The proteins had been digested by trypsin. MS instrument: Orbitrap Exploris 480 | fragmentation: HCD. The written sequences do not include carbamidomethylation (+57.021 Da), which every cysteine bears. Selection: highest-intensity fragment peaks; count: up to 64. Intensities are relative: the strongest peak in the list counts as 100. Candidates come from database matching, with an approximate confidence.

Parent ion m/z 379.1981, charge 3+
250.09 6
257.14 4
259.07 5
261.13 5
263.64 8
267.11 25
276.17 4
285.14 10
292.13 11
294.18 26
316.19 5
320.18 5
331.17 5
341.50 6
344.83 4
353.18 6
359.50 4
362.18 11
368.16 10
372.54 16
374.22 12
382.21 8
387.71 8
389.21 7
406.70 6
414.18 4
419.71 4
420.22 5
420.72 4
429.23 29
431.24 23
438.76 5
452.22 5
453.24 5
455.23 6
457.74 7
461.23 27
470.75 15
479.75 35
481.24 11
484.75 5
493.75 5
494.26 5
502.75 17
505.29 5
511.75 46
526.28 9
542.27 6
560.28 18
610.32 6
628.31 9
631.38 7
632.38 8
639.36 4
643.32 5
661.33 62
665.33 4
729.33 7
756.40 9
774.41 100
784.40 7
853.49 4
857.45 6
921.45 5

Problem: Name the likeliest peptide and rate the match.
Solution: ITM[Oxidation]LTEHFK
Confidence: high

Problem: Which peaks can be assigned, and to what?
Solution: 294.18 = y(2) +FK, 431.24 = y(3) +H, 560.28 = y(4) +E, 661.33 = y(5) +T, 331.17 = y(5) 2+, 774.41 = y(6) +L, 387.71 = y(6) 2+, 921.45 = y(7) +M[Oxidation], 461.23 = y(7) 2+, 511.75 = y(8) 2+ +T, 341.50 = y(8) 3+, 362.18 = b(3) +ITM[Oxidation], 276.17 = y(2)-H2O, 542.27 = y(4)-H2O, 643.32 = y(5)-H2O, 756.40 = y(6)-H2O, 857.45 = y(7)-CH4SO, 429.23 = y(7)-CH4SO 2+, 452.22 = y(7)-H2O 2+, 479.75 = y(8)-CH4SO 2+, 502.75 = y(8)-H2O 2+, 257.14 = int. HF-CO, 261.13 = int. M[Oxidation]L, 267.11 = int. EH, 285.14 = int. HF, 368.16 = int. TEH, 414.18 = int. EHF, 481.24 = int. LTEH
Probably co-isolated: KGVTLLHVDR (3+, m/z 379.90): 389.21 = y(3), 526.28 = y(4), 639.36 = y(5), 853.49 = y(7)